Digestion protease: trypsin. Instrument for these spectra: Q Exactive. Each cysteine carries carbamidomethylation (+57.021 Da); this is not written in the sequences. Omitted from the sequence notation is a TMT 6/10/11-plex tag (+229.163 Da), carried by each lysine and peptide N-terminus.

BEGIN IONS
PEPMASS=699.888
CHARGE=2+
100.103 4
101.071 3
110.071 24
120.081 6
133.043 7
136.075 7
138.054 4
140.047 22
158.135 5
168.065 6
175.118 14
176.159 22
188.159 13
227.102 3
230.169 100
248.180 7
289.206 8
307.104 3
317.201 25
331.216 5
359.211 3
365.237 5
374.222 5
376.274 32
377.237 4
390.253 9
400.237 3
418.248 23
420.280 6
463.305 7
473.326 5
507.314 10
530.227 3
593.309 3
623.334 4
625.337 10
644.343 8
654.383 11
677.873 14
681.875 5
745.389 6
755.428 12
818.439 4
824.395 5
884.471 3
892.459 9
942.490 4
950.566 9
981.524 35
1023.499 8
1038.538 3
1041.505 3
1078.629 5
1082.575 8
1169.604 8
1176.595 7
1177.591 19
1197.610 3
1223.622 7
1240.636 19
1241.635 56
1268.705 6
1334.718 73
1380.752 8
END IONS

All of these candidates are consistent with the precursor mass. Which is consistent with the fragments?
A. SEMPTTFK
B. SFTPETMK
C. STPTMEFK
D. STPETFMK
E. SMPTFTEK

STPETFMK (D).

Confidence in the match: 0.99
Interpreted peaks: 376.274 y1 | 507.314 y2 | 654.383 y3 | 755.428 y4 | 884.471 y5 | 981.524 y6 | 1082.575 y7 | 317.201 b1 | 418.248 b2 | 644.343 b4 | 745.389 b5 | 892.459 b6 | 1023.499 b7 | 400.237 b2-H2O | 289.206 a1 | 390.253 a2 | 120.081 imm F | 230.169 intact tag